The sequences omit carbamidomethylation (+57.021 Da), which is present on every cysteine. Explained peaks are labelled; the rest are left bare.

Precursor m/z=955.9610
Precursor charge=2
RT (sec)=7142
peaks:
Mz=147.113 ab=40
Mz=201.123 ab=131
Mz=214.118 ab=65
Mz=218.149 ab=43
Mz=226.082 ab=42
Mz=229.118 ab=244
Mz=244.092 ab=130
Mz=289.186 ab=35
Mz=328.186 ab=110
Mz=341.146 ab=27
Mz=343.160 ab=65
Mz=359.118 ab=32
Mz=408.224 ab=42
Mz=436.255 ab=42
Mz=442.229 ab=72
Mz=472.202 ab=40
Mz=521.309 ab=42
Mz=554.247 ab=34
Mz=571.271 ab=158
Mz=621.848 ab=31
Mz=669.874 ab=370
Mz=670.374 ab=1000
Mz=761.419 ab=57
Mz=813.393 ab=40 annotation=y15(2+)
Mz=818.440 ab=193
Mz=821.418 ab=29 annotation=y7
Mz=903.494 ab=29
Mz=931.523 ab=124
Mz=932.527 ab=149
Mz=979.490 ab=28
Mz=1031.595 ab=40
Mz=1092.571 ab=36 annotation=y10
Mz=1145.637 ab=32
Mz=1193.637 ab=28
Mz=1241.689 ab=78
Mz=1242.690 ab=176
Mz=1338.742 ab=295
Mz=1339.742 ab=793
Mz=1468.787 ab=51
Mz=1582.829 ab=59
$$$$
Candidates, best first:
1) GIDPSSFDTGIAEVEAFR, 0.60
2) anything else, 0.40
Precursor neutral mass: 1909.907 Da
Likely interfering peptide: DLVNEPPNVLGPVEFAAK (2+), giving y1 (147.113) | y2 (218.149) | b2 (229.118) | y3 (289.186) | b3 (328.186) | y4 (436.255) | b4 (442.229) | b5 (571.271) | y7 (761.419) | y8 (818.440) | y9 (931.523) | y12 (1241.689) | y13 (1338.742)

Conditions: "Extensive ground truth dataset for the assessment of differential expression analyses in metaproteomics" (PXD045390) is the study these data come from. Digestion of the proteins employed trypsin. Which instrument and fragmentation? Orbitrap Exploris 480 and HCD.